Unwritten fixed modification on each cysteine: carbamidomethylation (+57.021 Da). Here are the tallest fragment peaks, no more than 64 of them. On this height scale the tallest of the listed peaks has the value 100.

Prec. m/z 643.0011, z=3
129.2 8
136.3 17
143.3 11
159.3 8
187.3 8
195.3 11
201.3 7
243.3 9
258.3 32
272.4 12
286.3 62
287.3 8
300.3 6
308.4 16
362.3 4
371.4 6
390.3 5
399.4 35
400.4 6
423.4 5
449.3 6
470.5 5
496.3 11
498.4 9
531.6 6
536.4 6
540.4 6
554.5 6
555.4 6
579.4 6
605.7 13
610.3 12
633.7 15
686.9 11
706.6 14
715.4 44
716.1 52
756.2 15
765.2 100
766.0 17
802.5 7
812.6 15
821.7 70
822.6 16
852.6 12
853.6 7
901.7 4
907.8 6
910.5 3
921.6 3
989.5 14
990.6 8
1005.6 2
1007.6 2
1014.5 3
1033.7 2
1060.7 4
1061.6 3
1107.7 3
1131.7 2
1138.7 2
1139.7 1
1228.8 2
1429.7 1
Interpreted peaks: 136.3 [immonium Y], 258.3 [a(2)], 286.3 [b(2)], 371.4 [a(3)], 399.4 [b(3)], 400.4 [b(3) 13C], 496.3 [y(4)], 498.4 [b(4)], 686.9 [y(14)++], 706.6 [y(15)-H2O++], 715.4 [y(15)++], 756.2 [y(16)-H2O++], 765.2 [y(16)++], 812.6 [y(17)-H2O++], 821.7 [y(17)++], 852.6 [y(8)], 853.6 [y(8) 13C], 901.7 [y(18)++], 989.5 [y(9)], 990.6 [y(9) 13C], 1060.7 [y(10)], 1061.6 [y(10) 13C], 1131.7 [y(11)], 1228.8 [y(12)], 1429.7 [y(15)]
Shortlist:
1. (+26)-VCIVGSGPAAHTAAIYASR (90%)
PTMs: an acetaldehyde adduct on the N-terminus
Mass error: +1.7 ppm
Share of listed intensity explained: 61%
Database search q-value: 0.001
Observed mass: 1925.981 Da
Order not fixed by the main ion series: S6-G7, T12-I15, Y16-R19

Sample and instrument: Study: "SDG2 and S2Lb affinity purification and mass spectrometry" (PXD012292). The material is from Arabidopsis thaliana. The sample: material: seedlings; time: 10 days old. Enzyme used for proteolysis: trypsin. The mass spectrometer was Orbitrap Fusion. Expect fragment mass errors of up to 0.5 m/z.